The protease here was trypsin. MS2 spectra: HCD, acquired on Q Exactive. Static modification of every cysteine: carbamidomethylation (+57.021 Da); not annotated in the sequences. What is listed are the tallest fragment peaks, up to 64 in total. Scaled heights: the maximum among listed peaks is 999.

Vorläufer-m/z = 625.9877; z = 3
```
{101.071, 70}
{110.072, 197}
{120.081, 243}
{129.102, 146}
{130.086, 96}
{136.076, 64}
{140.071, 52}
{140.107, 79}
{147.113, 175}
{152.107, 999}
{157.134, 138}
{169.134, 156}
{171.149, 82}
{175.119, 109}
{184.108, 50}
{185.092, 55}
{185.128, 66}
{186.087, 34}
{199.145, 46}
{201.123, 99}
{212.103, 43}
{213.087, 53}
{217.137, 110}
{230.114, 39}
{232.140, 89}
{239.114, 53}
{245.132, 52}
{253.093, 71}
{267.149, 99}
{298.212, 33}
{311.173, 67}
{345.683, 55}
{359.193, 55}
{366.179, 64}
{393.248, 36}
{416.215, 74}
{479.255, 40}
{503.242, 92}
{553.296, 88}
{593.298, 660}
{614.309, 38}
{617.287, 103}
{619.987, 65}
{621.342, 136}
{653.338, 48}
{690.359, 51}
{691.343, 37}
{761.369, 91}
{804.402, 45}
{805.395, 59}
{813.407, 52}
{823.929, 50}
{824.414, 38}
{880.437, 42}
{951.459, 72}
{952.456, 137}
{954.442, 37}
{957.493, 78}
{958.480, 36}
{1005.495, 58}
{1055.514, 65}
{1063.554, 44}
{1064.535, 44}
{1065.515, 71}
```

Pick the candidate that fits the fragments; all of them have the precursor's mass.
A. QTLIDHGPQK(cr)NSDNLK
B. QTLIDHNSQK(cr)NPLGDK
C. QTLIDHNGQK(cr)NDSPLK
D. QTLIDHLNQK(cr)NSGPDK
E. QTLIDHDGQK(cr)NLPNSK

D - QTLIDHLNQK(cr)NSGPDK.

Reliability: 0.99
Fragment matches: 101.071 a1; 110.072 imm. H; 129.102 y1-H2O; 130.086 y1-NH3; 147.113 y1; 212.103 b2-H2O; 213.087 b2-NH3; 230.114 b2; 345.683 b6-H2O(2+); 359.193 y3; 366.179 IDH internal; 416.215 y4; 503.242 y5; 553.296 b5-H2O; 617.287 y6; 619.987 precursor-H2O(3+); 621.342 b10-H2O(2+); 653.338 y11(2+); 690.359 b6-H2O; 691.343 b6-NH3; 813.407 y7; 823.929 y14(2+); 1055.514 y9; 1063.554 b9